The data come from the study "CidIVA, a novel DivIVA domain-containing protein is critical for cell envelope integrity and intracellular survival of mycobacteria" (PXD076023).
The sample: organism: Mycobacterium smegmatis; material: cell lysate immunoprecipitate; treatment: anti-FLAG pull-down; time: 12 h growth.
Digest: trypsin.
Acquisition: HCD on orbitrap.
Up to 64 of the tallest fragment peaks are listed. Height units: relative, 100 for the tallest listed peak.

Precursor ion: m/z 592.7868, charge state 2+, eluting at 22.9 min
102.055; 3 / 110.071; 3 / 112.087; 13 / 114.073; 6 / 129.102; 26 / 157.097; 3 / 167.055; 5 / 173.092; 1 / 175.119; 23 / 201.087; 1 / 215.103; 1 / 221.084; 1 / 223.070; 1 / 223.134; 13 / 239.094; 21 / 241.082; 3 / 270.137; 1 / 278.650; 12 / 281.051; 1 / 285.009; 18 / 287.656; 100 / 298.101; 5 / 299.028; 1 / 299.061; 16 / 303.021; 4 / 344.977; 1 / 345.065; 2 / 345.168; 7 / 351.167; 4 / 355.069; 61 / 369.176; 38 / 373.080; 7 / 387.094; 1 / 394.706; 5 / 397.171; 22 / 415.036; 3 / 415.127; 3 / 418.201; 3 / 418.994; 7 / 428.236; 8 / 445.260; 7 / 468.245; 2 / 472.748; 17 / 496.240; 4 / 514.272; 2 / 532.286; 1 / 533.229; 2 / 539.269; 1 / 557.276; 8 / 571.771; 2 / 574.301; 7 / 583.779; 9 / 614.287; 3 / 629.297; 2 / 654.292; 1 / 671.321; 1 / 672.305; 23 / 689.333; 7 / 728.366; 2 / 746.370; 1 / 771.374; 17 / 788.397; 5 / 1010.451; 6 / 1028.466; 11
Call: [-17.0265]-QEGVVDEGGRR, high, 99%
PTMs: cyclisation to pyroglutamate on the N-terminus
Calculated monoisotopic mass: 1183.5582 Da
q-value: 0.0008
Measured neutral mass: 1183.559 Da
Residues whose order the peaks leave open: Q1-E2, G8-R10
Assignments: y1 at 175.119 | y4 at 445.260 | y5 at 574.301 | y5 2+ at 287.656 | y6 at 689.333 | y6 2+ at 345.168 | y7 at 788.397 | y7 2+ at 394.706 | y9 2+ at 472.748 | b2 at 241.082 | b3 at 298.101 | b4 at 397.171 | b5 at 496.240 | b10 at 1010.451 | y4-NH3 at 428.236 | y5-NH3 at 557.276 | y5-H2O 2+ at 278.650 | y6-H2O at 671.321 | y6-NH3 at 672.305 | y7-NH3 at 771.374 | b2-H2O at 223.070 | a4 at 369.176 | a5 at 468.245 | precursor-H2O 2+ at 583.779 | int GV-CO at 129.102 | int GV at 157.097 | int VD at 215.103 | imm. E at 102.055 | imm. R-NH3 at 112.087